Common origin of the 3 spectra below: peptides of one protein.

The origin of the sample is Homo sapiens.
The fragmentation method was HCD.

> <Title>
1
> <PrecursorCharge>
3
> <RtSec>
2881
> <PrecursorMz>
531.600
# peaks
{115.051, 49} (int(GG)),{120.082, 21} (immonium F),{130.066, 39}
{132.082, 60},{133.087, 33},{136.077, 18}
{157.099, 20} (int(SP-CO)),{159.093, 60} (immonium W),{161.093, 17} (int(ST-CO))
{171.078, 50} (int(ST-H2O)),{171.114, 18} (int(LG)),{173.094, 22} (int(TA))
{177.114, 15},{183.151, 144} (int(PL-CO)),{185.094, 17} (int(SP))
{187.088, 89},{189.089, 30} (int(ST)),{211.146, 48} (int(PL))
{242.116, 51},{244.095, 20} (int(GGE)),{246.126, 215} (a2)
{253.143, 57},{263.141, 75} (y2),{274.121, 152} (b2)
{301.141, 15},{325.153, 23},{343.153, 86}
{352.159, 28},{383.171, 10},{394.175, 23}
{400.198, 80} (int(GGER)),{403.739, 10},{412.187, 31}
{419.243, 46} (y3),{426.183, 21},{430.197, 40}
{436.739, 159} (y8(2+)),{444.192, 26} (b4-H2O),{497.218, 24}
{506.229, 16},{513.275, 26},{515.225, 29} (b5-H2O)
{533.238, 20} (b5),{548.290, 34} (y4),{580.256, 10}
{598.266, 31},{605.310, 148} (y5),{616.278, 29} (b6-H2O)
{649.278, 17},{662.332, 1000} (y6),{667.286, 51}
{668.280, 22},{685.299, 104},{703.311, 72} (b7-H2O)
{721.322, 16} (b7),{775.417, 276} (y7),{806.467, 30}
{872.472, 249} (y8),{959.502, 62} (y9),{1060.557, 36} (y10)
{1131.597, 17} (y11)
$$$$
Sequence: SWSTATSPLGGERPF
Reliability: near certain, 99%
Other candidates: none in contention

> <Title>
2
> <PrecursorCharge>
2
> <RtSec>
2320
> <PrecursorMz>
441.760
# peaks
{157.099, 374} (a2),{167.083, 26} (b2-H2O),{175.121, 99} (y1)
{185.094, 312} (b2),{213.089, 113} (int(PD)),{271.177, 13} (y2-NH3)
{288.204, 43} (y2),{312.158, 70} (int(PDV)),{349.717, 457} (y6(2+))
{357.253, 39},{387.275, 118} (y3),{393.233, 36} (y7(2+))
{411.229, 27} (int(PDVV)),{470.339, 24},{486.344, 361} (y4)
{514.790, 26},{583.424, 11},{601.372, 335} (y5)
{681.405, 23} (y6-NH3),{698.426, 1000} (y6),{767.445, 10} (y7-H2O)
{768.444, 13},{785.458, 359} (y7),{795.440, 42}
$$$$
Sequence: PSPDVVLR
Reliability: near certain, 99%
Other candidates: none in contention

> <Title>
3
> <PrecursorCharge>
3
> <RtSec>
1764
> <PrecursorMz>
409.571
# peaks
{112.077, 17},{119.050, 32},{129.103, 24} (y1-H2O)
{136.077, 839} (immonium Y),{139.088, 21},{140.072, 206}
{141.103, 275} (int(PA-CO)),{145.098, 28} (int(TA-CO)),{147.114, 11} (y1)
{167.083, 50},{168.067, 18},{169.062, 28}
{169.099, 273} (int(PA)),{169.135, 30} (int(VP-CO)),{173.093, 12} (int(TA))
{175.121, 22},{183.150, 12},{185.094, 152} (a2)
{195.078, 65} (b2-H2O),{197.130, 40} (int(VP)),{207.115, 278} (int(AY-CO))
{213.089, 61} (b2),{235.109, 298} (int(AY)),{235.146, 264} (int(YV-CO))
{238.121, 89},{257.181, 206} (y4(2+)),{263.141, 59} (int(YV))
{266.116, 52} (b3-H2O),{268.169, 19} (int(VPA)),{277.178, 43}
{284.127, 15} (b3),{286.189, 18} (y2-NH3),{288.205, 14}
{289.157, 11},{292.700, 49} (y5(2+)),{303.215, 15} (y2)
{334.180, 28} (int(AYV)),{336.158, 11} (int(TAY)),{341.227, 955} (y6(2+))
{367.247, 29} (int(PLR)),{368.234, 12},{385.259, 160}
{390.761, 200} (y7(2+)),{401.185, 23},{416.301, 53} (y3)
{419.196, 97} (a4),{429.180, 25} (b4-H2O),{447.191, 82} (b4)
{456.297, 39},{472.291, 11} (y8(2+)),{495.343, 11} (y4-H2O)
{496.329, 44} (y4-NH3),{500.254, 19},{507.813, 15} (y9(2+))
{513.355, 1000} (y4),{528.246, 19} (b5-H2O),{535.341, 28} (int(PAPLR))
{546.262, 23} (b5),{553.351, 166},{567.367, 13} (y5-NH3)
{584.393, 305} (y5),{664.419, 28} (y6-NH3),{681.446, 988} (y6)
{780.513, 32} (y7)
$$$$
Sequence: [-17.0265]-QTAYVPAPLRK
Reliability: near certain, 99%
Other candidates: none in contention

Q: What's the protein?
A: LIM and calponin homology domains-containing protein 1 (LIMCH1, Q9UPQ0).

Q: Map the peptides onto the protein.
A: PSPDVVLR (216-223), QTAYVPAPLRK (276-286), SWSTATSPLGGERPF (297-311).

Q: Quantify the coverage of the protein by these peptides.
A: 34 of its 1083 residues (3%).